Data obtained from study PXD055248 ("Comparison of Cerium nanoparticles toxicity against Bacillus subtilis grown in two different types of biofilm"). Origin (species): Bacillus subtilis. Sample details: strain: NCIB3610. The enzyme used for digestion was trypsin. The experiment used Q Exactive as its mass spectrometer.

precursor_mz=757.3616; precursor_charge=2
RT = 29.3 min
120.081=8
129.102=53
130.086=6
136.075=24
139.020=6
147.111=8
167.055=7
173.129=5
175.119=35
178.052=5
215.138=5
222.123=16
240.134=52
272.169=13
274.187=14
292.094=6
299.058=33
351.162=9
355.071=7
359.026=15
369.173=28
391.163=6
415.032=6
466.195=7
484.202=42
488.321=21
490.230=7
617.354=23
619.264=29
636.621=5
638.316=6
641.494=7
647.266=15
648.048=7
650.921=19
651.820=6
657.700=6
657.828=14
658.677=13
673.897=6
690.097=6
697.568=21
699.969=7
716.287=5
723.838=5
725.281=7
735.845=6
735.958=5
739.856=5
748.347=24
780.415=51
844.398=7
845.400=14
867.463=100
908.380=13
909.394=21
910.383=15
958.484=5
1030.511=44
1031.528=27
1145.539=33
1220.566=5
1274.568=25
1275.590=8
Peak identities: 175.119 = y1, 274.187 = y2, 488.321 = y4, 617.354 = y5, 780.415 = y6, 867.463 = y7, 1030.511 = y8, 1145.539 = y9, 1274.568 = y10, 240.134 = b2, 369.173 = b3, 484.202 = b4, 647.266 = b5, 222.123 = b2-H2O, 351.162 = b3-H2O, 466.195 = b4-H2O, 716.287 = b6-H2O, 748.347 = precursor-H2O^2, 215.138 = internal-TI, 136.075 = imm Y
Putative peptide: (pyro)-QKEDYSYETIVR
Match confidence: near certain
Not ruled out: none
PTMs: cyclisation to pyroglutamate on the N-terminus; Molecular formula: C67H100N16O24; Mass error: -0.7 ppm; Cleavages seen: 9 of 11; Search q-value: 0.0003; Source protein: Spore coat protein B (cotB, P07789); Residues: 359-370; Protein's organism: Bacillus subtilis